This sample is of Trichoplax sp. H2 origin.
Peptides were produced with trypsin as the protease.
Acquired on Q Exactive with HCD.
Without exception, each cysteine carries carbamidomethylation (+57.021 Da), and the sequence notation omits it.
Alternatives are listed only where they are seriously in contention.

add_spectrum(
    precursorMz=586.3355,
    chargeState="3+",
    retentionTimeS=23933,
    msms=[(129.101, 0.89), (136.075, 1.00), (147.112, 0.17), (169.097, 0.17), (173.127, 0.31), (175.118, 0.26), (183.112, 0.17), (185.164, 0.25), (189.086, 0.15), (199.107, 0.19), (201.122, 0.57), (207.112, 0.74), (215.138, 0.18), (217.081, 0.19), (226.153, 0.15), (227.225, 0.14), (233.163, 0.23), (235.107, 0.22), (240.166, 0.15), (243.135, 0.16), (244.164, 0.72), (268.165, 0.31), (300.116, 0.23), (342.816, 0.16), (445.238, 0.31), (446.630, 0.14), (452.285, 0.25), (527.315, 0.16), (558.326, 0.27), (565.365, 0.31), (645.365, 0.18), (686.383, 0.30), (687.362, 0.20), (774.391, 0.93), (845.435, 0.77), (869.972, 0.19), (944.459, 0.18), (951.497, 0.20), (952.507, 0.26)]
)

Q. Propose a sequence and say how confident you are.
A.
#1 YAPAVIALLASEISNPK | 99%

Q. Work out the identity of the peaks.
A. 129.101 y1-H2O+, 136.075 immonium Y, 147.112 y1+, 169.097 int(AP), 173.127 int(IS-CO), 183.112 int(IS-H2O), 189.086 int(SE-CO), 201.122 int(IS), 207.112 a2+, 215.138 int(EI-CO), 217.081 int(SE), 226.153 y2-H2O+, 235.107 b2+, 243.135 int(EI), 244.164 y2+, 268.165 int(PAV), 445.238 y4+, 452.285 int(PAVIA), 558.326 y5+, 565.365 int(PAVIAL), 686.383 b7+, 687.362 y6+, 774.391 y7+, 845.435 y8+

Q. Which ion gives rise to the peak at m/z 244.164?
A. The peak at m/z 244.164 is the ion y2+, which here means the last 2 residues (PK), charge 1+.